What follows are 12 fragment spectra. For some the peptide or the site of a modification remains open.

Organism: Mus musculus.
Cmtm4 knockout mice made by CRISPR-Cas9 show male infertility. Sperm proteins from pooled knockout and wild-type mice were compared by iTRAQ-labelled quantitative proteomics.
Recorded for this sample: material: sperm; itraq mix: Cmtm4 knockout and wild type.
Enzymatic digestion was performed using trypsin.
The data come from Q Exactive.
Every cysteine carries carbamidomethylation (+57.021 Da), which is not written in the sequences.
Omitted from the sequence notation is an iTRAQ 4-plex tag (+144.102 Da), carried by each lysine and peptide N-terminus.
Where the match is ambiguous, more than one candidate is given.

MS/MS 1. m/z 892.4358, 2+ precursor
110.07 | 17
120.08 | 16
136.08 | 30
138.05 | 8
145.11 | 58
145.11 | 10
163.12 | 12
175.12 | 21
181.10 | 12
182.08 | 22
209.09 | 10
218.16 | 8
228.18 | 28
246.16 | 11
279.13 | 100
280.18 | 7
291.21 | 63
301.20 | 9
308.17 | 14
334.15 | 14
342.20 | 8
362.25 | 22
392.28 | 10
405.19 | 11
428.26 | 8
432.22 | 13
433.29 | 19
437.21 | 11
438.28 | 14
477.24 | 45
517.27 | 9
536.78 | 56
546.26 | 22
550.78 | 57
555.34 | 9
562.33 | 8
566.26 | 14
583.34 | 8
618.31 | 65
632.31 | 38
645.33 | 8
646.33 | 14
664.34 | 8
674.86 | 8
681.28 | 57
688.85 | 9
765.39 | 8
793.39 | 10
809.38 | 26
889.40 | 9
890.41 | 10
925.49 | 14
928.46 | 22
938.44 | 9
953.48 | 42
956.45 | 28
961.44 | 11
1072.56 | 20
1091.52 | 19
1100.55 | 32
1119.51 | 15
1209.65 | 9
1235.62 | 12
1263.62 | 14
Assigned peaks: 182.08 [y1 +Y], 279.13 [y2 +P], 308.17 [b1 +Y], 437.21 [b2 +E], 566.26 [b3 +E], 681.28 [b4 +D], 953.48 [b5 +K], 477.24 [b5++], 1100.55 [b6 +F], 550.78 [b6++], 1263.62 [b7 +Y], 632.31 [b7++], 688.85 [b8++ +L], 793.39 [b10-NH3++], 280.18 [a1], 925.49 [a5], 1072.56 [a6], 1235.62 [a7], 517.27 [int(EDK)], 583.34 [int(KFY)], 664.34 [int(EDKF)], 120.08 [immonium F], 136.08 [immonium Y], 145.11 [whole tag]
Best hit: YEEDKFYLEPY (99%)
Theoretical neutral mass: 1782.8596 Da
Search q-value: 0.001
Protein match: Cytochrome b-c1 complex subunit 7 (Uqcrb, Q9D855)

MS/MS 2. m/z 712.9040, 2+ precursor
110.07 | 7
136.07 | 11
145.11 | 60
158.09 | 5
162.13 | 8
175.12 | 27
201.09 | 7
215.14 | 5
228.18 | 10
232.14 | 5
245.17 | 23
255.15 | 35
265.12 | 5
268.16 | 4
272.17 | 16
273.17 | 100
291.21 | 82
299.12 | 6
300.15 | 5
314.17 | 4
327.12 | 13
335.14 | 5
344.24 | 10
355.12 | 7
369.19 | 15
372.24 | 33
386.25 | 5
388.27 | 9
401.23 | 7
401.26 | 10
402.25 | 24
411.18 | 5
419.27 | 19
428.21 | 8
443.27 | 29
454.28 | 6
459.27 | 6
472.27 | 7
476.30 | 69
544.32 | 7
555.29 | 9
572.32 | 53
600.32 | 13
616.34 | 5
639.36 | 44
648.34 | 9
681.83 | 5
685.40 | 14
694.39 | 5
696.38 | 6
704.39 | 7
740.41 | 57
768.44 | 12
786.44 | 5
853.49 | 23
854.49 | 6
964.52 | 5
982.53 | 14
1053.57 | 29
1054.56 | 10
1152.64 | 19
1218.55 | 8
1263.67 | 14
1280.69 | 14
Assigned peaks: 291.21 [y1 +K], 419.27 [y2 +Q], 476.30 [y3 +G], 639.36 [y4 +Y], 740.41 [y5 +T], 853.49 [y6 +I], 982.53 [y7 +E], 1053.57 [y8 +A], 1152.64 [y9 +V], 273.17 [b1 +Q], 372.24 [b2 +V], 443.27 [b3 +A], 572.32 [b4 +E], 685.40 [b5 +I], 786.44 [b6 +T], 401.26 [y2-H2O], 402.25 [y2-NH3], 459.27 [y3-NH3], 964.52 [y7-H2O], 555.29 [b4-NH3], 768.44 [b6-H2O], 245.17 [a1], 344.24 [a2], 544.32 [a4], 704.39 [precursor-NH3++], 201.09 [int(AE)], 215.14 [int(IT)], 265.12 [int(TY)], 300.15 [int(VAE)], 314.17 [int(AEI)], 136.07 [immonium Y], 145.11 [whole tag]
Best hit: QVAEITYGQK (99%)
Theoretical neutral mass: 1423.7915 Da
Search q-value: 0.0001
Protein match: Erlin-2 (Erlin2, Q8BFZ9)

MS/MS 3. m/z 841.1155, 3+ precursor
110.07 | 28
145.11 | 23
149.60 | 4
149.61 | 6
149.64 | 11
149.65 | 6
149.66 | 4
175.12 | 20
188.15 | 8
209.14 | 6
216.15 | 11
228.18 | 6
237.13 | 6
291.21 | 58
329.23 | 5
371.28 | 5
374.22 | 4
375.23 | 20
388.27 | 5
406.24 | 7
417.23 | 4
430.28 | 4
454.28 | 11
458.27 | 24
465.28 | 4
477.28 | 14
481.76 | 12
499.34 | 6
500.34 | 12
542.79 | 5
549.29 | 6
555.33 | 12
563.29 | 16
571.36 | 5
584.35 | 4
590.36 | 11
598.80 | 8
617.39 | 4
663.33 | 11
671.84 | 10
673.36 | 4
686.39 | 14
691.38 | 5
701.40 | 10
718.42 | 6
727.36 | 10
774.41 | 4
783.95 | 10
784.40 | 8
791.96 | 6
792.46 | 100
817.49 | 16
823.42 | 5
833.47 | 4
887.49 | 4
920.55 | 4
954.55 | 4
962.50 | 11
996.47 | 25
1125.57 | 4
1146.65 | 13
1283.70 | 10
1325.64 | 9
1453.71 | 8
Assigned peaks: 291.21 [y1 +K], 406.24 [y2 +D], 477.28 [y3 +A], 590.36 [y4 +L], 718.42 [y5 +Q], 817.49 [y6 +V], 954.55 [y7 +H], 216.15 [b1 +A], 617.39 [b3 +EK], 833.47 [b5 +SE], 417.23 [b5++], 962.50 [b6 +E], 481.76 [b6++], 1125.57 [b7 +Y], 563.29 [b7++], 598.80 [b8++ +A], 1325.64 [b9 +E], 663.33 [b9++], 1453.71 [b10 +Q], 727.36 [b10++], 701.40 [y5-NH3], 188.15 [a1], 110.07 [immonium H], 145.11 [whole tag]
Best hit: AEKSEEYAEQLHVQLADK as its M+1 isotope (99%)
Theoretical neutral mass: 2519.3233 Da
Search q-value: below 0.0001

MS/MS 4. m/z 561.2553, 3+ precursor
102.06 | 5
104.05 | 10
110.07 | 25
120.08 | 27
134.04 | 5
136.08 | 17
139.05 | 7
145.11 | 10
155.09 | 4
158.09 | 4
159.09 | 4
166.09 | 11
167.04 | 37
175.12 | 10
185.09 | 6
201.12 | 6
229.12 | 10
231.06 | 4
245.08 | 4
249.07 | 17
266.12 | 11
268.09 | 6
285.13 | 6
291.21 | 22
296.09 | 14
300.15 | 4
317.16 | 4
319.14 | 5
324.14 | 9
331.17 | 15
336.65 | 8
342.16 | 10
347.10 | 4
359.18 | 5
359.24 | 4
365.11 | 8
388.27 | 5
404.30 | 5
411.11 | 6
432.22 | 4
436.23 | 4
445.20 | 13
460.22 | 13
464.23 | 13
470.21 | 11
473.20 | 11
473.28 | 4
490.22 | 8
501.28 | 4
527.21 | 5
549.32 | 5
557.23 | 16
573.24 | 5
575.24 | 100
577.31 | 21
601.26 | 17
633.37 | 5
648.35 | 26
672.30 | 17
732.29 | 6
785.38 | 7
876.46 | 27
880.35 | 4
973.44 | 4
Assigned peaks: 166.09 [y1 +F], 331.17 [b2 +AD], 460.22 [b3 +E], 575.24 [b4 +D], 672.30 [b5 +P], 785.38 [b6 +I], 973.44 [b8 +MG], 880.35 [y7-NH3], 557.23 [b4-H2O], 432.22 [a3], 342.16 [int(GFH)], 470.21 [int(GFHQ)], 473.20 [int(MGFH)], 102.06 [immonium E], 104.05 [immonium M], 110.07 [immonium H], 120.08 [immonium F], 145.11 [whole tag]
Best hit: ADEDPIMGFHQMF (99%)
Theoretical neutral mass: 1680.7398 Da
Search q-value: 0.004

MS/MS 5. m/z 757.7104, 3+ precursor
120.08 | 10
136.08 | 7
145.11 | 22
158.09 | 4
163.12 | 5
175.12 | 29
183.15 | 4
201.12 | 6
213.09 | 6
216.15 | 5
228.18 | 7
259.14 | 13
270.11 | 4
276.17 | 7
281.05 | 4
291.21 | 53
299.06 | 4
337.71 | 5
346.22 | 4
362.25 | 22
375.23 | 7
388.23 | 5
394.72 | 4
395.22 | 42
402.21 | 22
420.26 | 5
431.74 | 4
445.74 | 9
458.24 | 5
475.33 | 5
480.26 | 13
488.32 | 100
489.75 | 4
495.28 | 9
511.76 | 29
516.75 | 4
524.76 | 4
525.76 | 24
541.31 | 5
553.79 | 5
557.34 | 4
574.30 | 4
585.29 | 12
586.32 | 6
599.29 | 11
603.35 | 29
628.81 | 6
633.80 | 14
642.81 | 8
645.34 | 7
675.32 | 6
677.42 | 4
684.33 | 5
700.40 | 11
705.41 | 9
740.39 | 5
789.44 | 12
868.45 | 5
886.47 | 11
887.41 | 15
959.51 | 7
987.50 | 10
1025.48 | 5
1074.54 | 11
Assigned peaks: 175.12 [y1 +R], 276.17 [y2 +T], 375.23 [y3 +V], 488.32 [y4 +L], 603.35 [y5 +N[Deamidated]], 700.40 [y6 +P], 886.47 [y8 +EG], 987.50 [y9 +T], 1074.54 [y10 +S], 216.15 [b1 +A], 402.21 [b3 +AD], 337.71 [b4++ +K], 789.44 [b5 +D], 395.22 [b5++], 445.74 [b6++ +T], 525.76 [b7++ +C], 599.29 [b8++ +F], 642.81 [b9++ +S], 158.09 [y1-NH3], 259.14 [y2-NH3], 586.32 [y5-NH3], 740.39 [y7-NH3], 868.45 [y8-H2O], 516.75 [b7-H2O++], 633.80 [b9-H2O++], 684.33 [b10-H2O++], 201.12 [int(VT)], 213.09 [int(PN[Deamidated])], 270.11 [int(GPN[Deamidated])], 388.23 [int(DK)], 574.30 [int(ADKD)], 120.08 [immonium F], 145.11 [whole tag]
Best hit: AADKDTCFSTEGPN[Deamidated]LVTR (99%)
Theoretical neutral mass: 2270.1092 Da
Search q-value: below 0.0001
Protein match: Albumin (Alb, P07724)

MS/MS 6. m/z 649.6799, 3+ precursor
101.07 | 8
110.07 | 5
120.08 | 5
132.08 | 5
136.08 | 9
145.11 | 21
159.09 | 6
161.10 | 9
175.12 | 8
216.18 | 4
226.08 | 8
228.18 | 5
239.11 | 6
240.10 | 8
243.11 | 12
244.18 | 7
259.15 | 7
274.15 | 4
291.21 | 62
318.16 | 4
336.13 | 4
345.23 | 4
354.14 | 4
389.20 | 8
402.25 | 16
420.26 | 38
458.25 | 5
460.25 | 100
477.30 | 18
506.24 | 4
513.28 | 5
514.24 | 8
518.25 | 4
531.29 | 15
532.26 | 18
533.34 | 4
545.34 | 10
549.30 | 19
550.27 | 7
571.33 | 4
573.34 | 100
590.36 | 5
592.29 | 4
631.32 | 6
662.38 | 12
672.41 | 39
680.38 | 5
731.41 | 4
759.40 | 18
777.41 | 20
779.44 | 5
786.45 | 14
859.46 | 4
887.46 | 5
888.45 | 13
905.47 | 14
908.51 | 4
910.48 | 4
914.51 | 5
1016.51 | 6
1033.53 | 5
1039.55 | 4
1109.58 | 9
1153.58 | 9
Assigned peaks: 291.21 [y1 +K], 420.26 [y2 +E], 549.30 [y3 +E], 662.38 [y4 +L], 777.41 [y5 +S[Formyl]], 905.47 [y6 +Q], 1033.53 [y7 +Q], 244.18 [b1 +V], 345.23 [b2 +T], 460.25 [b3 +D], 573.34 [b4 +L], 672.41 [b5 +V], 786.45 [b6 +N], 914.51 [b7 +Q], 402.25 [y2-H2O], 531.29 [y3-H2O], 759.40 [y5-H2O], 887.46 [y6-H2O], 888.45 [y6-NH3], 1016.51 [y7-NH3], 216.18 [a1], 545.34 [a4], 243.11 [int(NQ)], 101.07 [immonium Q], 145.11 [whole tag]
Best hit: VTDLVNQQQS[Formyl]LEEK (90%)
Theoretical neutral mass: 1946.0200 Da
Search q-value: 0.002
Protein match: Outer dense fiber protein 2 (Odf2, A3KGV1)

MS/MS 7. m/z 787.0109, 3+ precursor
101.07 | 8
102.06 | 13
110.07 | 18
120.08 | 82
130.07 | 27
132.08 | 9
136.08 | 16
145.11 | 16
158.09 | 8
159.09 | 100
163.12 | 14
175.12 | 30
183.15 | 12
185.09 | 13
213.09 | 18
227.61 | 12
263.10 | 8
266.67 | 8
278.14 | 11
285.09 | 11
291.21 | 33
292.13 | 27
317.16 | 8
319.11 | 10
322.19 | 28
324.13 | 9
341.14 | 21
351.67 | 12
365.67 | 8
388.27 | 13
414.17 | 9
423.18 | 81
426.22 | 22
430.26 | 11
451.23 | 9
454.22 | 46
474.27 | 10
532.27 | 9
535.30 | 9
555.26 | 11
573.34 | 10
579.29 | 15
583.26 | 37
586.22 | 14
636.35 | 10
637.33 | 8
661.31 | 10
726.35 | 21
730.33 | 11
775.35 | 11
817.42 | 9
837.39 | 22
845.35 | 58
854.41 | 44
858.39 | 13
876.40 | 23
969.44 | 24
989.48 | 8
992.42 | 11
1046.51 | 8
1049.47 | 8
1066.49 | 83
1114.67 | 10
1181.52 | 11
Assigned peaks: 175.12 [y1 +R], 322.19 [y2 +F], 451.23 [y3 +E], 579.29 [y4 +Q], 726.35 [y5 +F], 854.41 [y6 +Q], 969.44 [y7 +D], 1066.49 [y8 +P], 1181.52 [y9 +D], 317.16 [b2 +N[Deamidated]G], 454.22 [b3 +H], 227.61 [b3++], 583.26 [b4 +E], 292.13 [b4++], 730.33 [b5 +F], 365.67 [b5++], 845.35 [b6 +D], 423.18 [b6++], 992.42 [b7 +F], 158.09 [y1-NH3], 837.39 [y6-NH3], 1049.47 [y8-NH3], 414.17 [b6-H2O++], 426.22 [a3], 555.26 [a4], 185.09 [int(DP-CO)], 213.09 [int(DP)], 263.10 [int(FD)], 324.13 [int(GHE)], 341.14 [int(PDQ)], 101.07 [immonium Q], 102.06 [immonium E], 110.07 [immonium H], 120.08 [immonium F], 159.09 [immonium W], 145.11 [whole tag]
Best hit: N[Deamidated]GHEFDFWDPDQFQEFR (98%)
Theoretical neutral mass: 2358.0100 Da
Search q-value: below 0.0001
Protein match: RIB43A-like with coiled-coils protein 1 (Ribc1, Q9D0B8)

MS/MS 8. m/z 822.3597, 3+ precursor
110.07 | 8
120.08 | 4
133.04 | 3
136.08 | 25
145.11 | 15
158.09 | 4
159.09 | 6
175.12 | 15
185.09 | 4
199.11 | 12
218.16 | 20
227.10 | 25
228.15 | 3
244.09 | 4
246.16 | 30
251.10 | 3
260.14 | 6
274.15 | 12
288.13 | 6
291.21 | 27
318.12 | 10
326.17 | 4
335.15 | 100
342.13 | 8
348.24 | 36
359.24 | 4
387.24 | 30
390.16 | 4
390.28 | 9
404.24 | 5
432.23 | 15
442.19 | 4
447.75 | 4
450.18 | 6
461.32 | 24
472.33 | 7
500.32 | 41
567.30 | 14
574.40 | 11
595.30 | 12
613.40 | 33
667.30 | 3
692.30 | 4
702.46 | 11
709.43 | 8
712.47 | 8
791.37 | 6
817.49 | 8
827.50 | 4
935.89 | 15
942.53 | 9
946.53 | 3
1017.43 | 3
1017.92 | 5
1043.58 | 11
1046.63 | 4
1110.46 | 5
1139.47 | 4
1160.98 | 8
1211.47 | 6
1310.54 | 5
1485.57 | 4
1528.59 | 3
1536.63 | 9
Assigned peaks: 175.12 [y1 +R], 335.15 [y2 +C], 450.18 [y3 +D], 692.30 [y5 +LE], 791.37 [y6 +V], 935.89 [y15++], 1017.43 [y16++ +Y], 1110.46 [y17++ +W], 246.16 [b1 +T], 432.23 [b2 +W], 595.30 [b3 +Y], 158.09 [y1-NH3], 318.12 [y2-NH3], 218.16 [a1], 404.24 [a2], 567.30 [a3], 133.04 [immonium C(cam)], 136.08 [immonium Y], 159.09 [immonium W], 145.11 [whole tag], 1017.92 [y16++ 13C]
Best hit: TWYPEVPSCQMEVLEDCR and a sodium ion in place of a proton (+21.982 Da), position not fixed by the fragments (40%)

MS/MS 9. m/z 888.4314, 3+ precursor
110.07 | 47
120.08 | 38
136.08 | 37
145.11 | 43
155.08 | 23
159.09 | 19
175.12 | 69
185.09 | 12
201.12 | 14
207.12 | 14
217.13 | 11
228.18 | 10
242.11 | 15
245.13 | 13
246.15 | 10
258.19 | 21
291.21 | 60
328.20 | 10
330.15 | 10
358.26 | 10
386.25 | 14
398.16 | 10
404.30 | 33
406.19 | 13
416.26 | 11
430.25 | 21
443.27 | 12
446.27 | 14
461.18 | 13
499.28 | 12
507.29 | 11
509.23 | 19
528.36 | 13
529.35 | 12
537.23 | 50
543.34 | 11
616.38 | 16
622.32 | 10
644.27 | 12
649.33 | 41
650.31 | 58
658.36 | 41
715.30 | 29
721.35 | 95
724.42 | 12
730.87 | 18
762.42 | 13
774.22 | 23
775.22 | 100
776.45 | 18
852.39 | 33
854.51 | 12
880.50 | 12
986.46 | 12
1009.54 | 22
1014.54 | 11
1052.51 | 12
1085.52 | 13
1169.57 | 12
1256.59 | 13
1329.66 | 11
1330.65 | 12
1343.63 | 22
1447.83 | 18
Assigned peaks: 175.12 [y1 +R], 616.38 [y5], 880.50 [y7 +YT], 1009.54 [y8 +E], 1169.57 [y9 +C], 1256.59 [y10 +S], 1343.63 [y11 +S], 246.15 [b1 +T], 406.19 [b2 +C], 537.23 [b3 +M], 650.31 [b4 +I], 721.35 [b5 +A], 852.39 [b6 +M], 1052.51 [b8 +IS], 509.23 [a3], 622.32 [a4], 242.11 [int(SPG)], 136.08 [immonium Y], 145.11 [whole tag]
Best hit: TCMIAMISPGISSCEYTLNTLR as its M+1 isotope (99%)
Theoretical neutral mass: 2661.2756 Da
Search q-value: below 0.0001
Protein match: Kinesin-like protein KIF2C (Kif2c, Q922S8)

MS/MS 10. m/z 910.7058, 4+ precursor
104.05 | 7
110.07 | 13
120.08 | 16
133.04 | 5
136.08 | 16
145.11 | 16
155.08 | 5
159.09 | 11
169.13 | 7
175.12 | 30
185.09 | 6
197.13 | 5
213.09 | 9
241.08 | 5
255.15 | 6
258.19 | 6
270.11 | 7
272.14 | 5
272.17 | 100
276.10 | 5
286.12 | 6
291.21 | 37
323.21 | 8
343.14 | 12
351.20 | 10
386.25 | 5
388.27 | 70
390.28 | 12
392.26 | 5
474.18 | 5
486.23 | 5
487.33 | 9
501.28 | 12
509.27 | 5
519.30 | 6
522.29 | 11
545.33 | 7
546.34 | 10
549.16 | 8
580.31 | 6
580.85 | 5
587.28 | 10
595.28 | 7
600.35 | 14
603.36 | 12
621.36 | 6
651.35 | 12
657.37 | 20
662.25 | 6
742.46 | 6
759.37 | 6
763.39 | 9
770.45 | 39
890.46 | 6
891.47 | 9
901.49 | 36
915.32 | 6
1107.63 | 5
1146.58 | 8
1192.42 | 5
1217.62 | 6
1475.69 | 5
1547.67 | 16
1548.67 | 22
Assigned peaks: 291.21 [y1 +K], 388.27 [y2 +P], 487.33 [y3 +V], 258.19 [b1 +I], 386.25 [b2 +Q], 501.28 [b3 +D], 600.35 [b4 +V], 657.37 [b5 +G], 770.45 [b6 +L], 901.49 [b7 +M], 742.46 [a6], 286.12 [int(PMG)], 343.14 [int(PMGG)], 351.20 [int(VPGP)], 474.18 [int(PMGGM)], 509.27 [int(PGPVSA)], 104.05 [immonium M], 145.11 [whole tag]
Best hit: IQDVGLMPMGGMVPGPVSAAAPASEAAEEEDVPK as its M+1 isotope (90%)
Theoretical neutral mass: 3637.7921 Da
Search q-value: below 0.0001
Protein match: Large ribosomal subunit protein bL12m (Mrpl12, Q9DB15)

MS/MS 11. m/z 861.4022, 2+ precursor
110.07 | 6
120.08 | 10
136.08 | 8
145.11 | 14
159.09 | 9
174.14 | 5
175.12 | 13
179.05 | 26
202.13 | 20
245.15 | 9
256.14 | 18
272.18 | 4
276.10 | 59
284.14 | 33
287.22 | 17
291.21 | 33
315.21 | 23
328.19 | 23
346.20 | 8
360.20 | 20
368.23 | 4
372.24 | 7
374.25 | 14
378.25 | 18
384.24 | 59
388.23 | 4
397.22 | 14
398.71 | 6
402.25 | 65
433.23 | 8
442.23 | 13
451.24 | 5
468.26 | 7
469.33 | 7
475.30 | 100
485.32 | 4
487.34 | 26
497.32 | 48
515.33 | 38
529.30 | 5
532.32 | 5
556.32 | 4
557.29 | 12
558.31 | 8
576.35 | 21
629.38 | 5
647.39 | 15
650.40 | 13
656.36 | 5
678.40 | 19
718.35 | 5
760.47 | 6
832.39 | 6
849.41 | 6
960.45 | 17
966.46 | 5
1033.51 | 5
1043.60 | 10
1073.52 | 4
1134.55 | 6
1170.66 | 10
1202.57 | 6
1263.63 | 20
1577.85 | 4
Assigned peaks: 179.05 [y1 +C], 276.10 [y2 +P], 558.31 [b3 +VWQ], 718.35 [b4 +C], 832.39 [b6 +GG], 960.45 [b7 +Q], 1073.52 [b8 +L], 1202.57 [b9 +E], 159.09 [immonium W], 145.11 [whole tag]
Best hit: VWQCGGQLEIMPC (90%)
Theoretical neutral mass: 1720.7857 Da
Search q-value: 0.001
Protein match: Polypeptide N-acetylgalactosaminyltransferase 3 (Galnt3, P70419)

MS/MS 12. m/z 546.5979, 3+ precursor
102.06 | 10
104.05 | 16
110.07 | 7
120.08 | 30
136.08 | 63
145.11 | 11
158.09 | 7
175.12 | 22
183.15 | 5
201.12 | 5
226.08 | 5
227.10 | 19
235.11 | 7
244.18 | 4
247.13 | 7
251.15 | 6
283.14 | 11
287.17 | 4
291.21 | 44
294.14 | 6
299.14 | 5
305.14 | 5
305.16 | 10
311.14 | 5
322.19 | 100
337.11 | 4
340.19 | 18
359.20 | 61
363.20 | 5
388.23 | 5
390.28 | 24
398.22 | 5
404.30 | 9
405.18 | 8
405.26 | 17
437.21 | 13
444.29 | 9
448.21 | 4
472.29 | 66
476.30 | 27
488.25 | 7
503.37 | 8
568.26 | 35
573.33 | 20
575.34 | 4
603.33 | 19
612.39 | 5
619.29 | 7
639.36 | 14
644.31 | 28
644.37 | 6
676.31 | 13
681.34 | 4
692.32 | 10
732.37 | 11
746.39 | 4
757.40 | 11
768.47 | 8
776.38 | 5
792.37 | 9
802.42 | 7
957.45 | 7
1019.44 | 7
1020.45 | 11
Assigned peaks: 175.12 [y1 +R], 322.19 [y2 +F], 437.21 [y3 +D], 568.26 [y4 +M], 681.34 [y5 +I], 244.18 [b1 +V], 359.20 [b2 +D], 472.29 [b3 +I], 603.33 [b4 +M], 732.37 [b5 +E], 957.45 [b7 +N[Ammonia-loss]Q], 158.09 [y1-NH3], 305.16 [y2-NH3], 792.37 [y6-NH3], 444.29 [a3], 575.34 [a4], 226.08 [int(N[Ammonia-loss]Q)], 102.06 [immonium E], 104.05 [immonium M], 120.08 [immonium F], 145.11 [whole tag]
Best hit: VDIMEN[Ammonia-loss]QIMDFR (50%) / VDIMENQ[Ammonia-loss]IMDFR (25%)
The site of the modification is ambiguous.